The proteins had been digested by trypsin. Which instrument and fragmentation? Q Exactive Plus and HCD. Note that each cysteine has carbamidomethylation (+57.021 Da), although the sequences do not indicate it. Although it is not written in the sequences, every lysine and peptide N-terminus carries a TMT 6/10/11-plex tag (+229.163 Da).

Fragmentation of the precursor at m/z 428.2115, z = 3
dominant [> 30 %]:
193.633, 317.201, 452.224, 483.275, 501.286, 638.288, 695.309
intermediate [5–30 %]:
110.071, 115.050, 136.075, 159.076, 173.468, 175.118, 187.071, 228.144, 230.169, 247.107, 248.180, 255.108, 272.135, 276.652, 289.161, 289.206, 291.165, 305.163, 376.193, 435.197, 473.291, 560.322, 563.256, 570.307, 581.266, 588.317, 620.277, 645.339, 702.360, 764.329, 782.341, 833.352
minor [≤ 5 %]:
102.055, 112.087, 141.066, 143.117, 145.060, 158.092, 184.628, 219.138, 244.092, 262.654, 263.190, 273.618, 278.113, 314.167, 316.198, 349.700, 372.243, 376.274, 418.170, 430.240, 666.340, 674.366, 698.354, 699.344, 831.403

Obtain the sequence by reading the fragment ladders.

The precursor ion (m/z 428.2115, charge 3+) has a neutral mass of 1281.613 Da.

y-ion ladder, read starting at the C-terminus, from H2O plus a proton (19.018):
y1 175.118: +156.100 = R
y2 289.161: +114.043 = N
y3 452.224: +163.063 = Y
y4 581.266: +129.042 = E
y5 638.288: +57.022 = G
y6 695.309: +57.021 = G
y7 782.341: +87.032 = S
Spacing between the final y ion and MH+: 500.28 = tentatively D + R, after taking off the terminal +229.16, order unknown

Reading from the N-terminal end, the b series starts at a proton (1.007):
b1 317.201: +316.194 = S with the terminal +229.16
b3 501.286: +184.085 = tentatively P + S, order unknown
b4 588.317: +87.031 = S
b5 645.339: +57.022 = G
b6 702.360: +57.021 = G
b7 831.403: +129.043 = E
Whole peptide (MH+, less water) minus the last b ion: 433.21 = residues left unassigned

So far the sequence reads S{184.085}SGGEYNR, with masses in place of the unread parts.

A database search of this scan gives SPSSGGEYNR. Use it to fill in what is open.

- PS: calculated 184.085, observed 184.085
Whole peptide: calculated 1281.615 Da, measured 1281.613.

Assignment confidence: 99%
Matched peaks: 102.055 [immonium E] | 112.087 [immonium R-17] | 115.050 [int GG] | 136.075 [immonium Y] | 145.060 [int SG] | 158.092 [y(1)-17] | 159.076 [int GE-28] | 175.118 [y(1)] | 187.071 [int GE] | 230.169 [intact tag] | 244.092 [int GGE] | 272.135 [y(2)-17] | 278.113 [int YN] | 289.161 [y(2)] | 289.206 [a(1)] | 317.201 [b(1)] | 452.224 [y(3)] | 473.291 [a(3)] | 483.275 [b(3)-18] | 501.286 [b(3)] | 560.322 [a(4)] | 563.256 [y(4)-18] | 570.307 [b(4)-18] | 581.266 [y(4)] | 588.317 [b(4)] | 620.277 [y(5)-18] | 638.288 [y(5)] | 645.339 [b(5)] | 674.366 [a(6)] | 695.309 [y(6)] | 702.360 [b(6)] | 764.329 [y(7)-18] | 782.341 [y(7)] | 831.403 [b(7)]